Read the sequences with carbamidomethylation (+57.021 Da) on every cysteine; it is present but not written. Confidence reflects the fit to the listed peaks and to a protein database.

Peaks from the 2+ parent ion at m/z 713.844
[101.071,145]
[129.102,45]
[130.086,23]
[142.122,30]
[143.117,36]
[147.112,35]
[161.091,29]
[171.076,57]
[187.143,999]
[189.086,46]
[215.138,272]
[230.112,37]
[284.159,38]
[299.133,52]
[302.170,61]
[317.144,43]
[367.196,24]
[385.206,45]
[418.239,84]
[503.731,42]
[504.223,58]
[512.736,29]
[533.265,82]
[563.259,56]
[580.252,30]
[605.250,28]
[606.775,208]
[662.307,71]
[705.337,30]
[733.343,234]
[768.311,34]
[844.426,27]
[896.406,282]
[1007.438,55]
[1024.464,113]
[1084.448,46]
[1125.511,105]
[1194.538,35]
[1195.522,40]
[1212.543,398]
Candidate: TISTQYAEDRDK (confidence 99%)
Modified residues: none; Elemental formula: C59H95N17O24; Explained intensity: 93%; Cleavages seen: 9 of 11; Protein match: Myosin-9 (MYH9, A0A671YDP7); Protein positions: 1481-1492; Protein's organism: Sparus aurata; Stretches of unproven order: T1-I2, R10-D11
Matched peaks: 147.112 is y1; 418.239 is y3; 533.265 is y4; 662.307 is y5; 733.343 is y6; 896.406 is y7; 1024.464 is y8; 512.736 is y8 2+; 1125.511 is y9; 563.259 is y9 2+; 1212.543 is y10; 606.775 is y10 2+; 215.138 is b2; 302.170 is b3; 129.102 is y1-H2O; 130.086 is y1-NH3; 1007.438 is y8-NH3; 503.731 is y8-H2O 2+; 504.223 is y8-NH3 2+; 1194.538 is y10-H2O; 1195.522 is y10-NH3; 284.159 is b3-H2O; 385.206 is b4-H2O; 187.143 is a2; 161.091 is ST-CO internal; 171.076 is ST-H2O internal; 189.086 is ST internal; 230.112 is TQ internal; 299.133 is STQ-H2O internal; 317.144 is STQ internal; 101.071 is imm(Q)

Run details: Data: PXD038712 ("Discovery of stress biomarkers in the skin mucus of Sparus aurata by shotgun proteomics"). This sample is of Sparus aurata origin. Experimental condition: material: skin mucus; treatment: hypoxia. Digestion protease: trypsin. The instrument was Q Exactive.